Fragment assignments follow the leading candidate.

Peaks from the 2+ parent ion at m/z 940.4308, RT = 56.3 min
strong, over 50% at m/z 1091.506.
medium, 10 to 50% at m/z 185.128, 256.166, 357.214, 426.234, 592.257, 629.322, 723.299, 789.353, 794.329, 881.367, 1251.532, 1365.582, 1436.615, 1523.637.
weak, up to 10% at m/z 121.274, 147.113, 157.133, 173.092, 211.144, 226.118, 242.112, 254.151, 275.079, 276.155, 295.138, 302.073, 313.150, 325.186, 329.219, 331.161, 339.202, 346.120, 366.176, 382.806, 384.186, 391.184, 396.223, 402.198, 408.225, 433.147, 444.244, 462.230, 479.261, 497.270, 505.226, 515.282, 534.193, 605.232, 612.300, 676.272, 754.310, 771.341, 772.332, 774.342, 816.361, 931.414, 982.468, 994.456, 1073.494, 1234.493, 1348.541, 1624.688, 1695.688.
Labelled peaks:
147.113: y1
276.155: y2
391.184: y3
505.226: y4
592.257: y5
723.299: y6
794.329: y7
881.367: y8
994.456: y9
1091.506: y10
1251.532: y11
1365.582: y12
1436.615: y13
1523.637: y14
1624.688: y15
185.128: b2
256.166: b3
357.214: b4
444.244: b5
515.282: b6
629.322: b7
789.353: b8
1073.494: y10-18
1234.493: y11-17
1348.541: y12-17
339.202: b4-18
426.234: b5-18
497.270: b6-18
612.300: b7-17
771.341: b8-18
772.332: b8-17
982.468: b10-17
157.133: a2
329.219: a4
931.414: prec-18^2
173.092: int. AT
211.144: int. PI
275.079: int. NC[Carbamidomethyl]
331.161: int. AATS
346.120: int. ANC[Carbamidomethyl]
433.147: int. SANC[Carbamidomethyl]
Possible sequences: {"IAATSANC[Carbamidomethyl]PISAMSNDEK": "near certain"}
Mods: carbamidomethylation on C8
Monoisotopic mass: 1878.8452 Da
Backbone bonds with an ion: 16 of 17
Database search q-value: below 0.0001
Taxon: Liquorilactobacillus hordei
Observed mass: 1878.847 Da

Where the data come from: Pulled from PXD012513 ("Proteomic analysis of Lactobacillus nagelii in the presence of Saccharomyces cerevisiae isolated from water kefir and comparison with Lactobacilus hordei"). Sample conditions: organism: Liquorilactobacillus hordei; strain: TMW 1.1822; material: whole culture cells; treatment: none (single culture); time: 10 hour; medium: water kefir medium. Proteins were digested with trypsin. Instrument: Q Exactive HF (fragmentation by HCD).